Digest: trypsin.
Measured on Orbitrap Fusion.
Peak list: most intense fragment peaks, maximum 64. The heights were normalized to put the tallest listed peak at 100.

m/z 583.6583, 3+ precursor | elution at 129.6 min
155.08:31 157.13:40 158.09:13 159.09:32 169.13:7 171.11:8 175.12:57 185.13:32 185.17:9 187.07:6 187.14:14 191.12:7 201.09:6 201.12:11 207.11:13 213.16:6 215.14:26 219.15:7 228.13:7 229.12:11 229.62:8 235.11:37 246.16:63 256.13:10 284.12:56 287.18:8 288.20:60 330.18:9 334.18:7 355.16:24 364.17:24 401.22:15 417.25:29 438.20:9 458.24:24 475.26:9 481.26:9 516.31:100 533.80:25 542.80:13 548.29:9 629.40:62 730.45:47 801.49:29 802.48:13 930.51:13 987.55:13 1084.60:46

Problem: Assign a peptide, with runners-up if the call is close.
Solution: LAFSFVPGEATLVELR [99%]

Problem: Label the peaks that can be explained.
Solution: y4 516.31, y5 629.40, y2 288.20, y1 175.12, PGE internal 284.12, y6 730.45, y10 1084.60, a2 157.13, FS internal 235.11, b2 185.13, PG internal 155.08, y7 801.49, y3 417.25, TL internal 215.14, y10-18(2+) 533.80, PGEA internal 355.16, b4-18 401.22, TL-28 internal 187.14, y8 930.51, FS-28 internal 207.11, y10(2+) 542.80, y1-17 158.09, y9 987.55, VE-28 internal 201.12, VE internal 229.12, b5-18 548.29, LV-28 internal 185.17, SFV internal 334.18, GE internal 187.07, LV internal 213.16, EA internal 201.09

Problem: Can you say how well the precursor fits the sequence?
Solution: Since the calculated m/z is 583.6576, the error works out to +1.3 ppm.